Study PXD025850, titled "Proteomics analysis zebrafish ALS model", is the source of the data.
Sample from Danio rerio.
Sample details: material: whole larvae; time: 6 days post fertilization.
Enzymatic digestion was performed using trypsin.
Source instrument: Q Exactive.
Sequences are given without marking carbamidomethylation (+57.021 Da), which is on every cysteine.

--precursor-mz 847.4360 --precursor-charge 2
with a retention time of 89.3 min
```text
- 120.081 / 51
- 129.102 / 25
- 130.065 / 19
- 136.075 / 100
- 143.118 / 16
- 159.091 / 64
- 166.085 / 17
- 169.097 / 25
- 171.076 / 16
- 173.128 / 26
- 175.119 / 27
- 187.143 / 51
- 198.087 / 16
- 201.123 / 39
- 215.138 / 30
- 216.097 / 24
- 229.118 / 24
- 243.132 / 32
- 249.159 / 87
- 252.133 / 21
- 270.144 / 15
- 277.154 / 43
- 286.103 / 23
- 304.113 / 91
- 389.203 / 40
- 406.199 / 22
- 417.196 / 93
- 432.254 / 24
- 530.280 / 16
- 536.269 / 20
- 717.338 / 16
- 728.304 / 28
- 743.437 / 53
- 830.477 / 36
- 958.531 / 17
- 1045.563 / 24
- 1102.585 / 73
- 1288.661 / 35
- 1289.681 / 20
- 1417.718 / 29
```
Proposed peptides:
  YIEWGSQSPTIGSLR 90%
Theoretical neutral mass: 1692.8471 Da
Error: +6.1 ppm
Matched intensity: 60%
Bond coverage: 9 of 14
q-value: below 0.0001
From protein: Crygmx protein (crygmx, Q5XTN0)
Protein's organism: Danio rerio
Order taken from the database: Y1-I2, P9-I11, G12-L14
Fragment assignments:
136.08  imm(Y)
249.16  a2
1102.59  y11
159.09  imm(W)
743.44  y7
187.14  TI-CO internal
277.15  b2
201.12  SL internal
830.48  y8
1288.66  y12
243.13  IE internal
215.14  TI internal
1417.72  y13
175.12  y1
173.13  SL-CO internal
1045.56  y10
216.10  SQ internal
432.25  y4
406.20  b3
958.53  y9
198.09  SQ-H2O internal